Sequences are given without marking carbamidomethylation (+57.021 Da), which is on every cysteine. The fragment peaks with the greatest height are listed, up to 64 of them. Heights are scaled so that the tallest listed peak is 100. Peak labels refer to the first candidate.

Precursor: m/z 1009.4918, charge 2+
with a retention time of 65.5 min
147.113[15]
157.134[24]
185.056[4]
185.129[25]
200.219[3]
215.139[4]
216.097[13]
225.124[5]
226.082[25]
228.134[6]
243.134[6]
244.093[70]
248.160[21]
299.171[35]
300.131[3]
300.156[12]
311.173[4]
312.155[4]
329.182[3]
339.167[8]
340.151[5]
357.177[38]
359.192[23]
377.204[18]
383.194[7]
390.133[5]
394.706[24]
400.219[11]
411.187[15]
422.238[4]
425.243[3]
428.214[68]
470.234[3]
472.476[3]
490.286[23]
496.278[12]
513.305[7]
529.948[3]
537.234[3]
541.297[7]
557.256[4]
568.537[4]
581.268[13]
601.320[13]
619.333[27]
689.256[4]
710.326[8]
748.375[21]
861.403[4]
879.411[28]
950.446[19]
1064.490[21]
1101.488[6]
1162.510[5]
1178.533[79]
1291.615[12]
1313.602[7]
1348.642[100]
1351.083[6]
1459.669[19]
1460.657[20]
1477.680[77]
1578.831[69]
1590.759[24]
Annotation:
m/z 147.113: y1
m/z 157.134: a2
m/z 185.129: b2
m/z 215.139: internal-EI-CO
m/z 216.097: internal-NE-CO
m/z 225.124: internal-EI-H2O
m/z 226.082: internal-NE-H2O
m/z 228.134: internal-LN
m/z 243.134: internal-EI
m/z 244.093: internal-NE
m/z 248.160: y2
m/z 299.171: b3
m/z 300.131: internal-NNA
m/z 300.156: internal-IEG
m/z 339.167: internal-LNE-H2O
m/z 357.177: internal-LNE
m/z 359.192: y3-H2O
m/z 377.204: y3
m/z 390.133: internal-MEE
m/z 400.219: a4
m/z 411.187: b4-NH3
m/z 428.214: b4
m/z 490.286: y4
m/z 513.305: a5
m/z 541.297: b5
m/z 601.320: y5-H2O
m/z 619.333: y5
m/z 748.375: y6
m/z 861.403: y7-H2O
m/z 879.411: y7
m/z 950.446: y8
m/z 1064.490: y9
m/z 1178.533: y10
m/z 1291.615: y11
m/z 1348.642: y12
m/z 1459.669: y13-H2O
m/z 1460.657: y13-NH3
m/z 1477.680: y13
m/z 1590.759: y14
Candidate: ALNEIEGLNNAMEEIETK
P(correct): 99%
Mods: none
Intensity explained: 82%
Bonds covered: 16 of 17
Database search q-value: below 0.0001
Observed mass: 2016.969 Da
Residues whose order the peaks leave open: A1-L2

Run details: Material from Schistosoma mansoni was analysed. Sample details: material: esophageal fragment; time: adult, 45 days after mouse infection. The protease used was trypsin.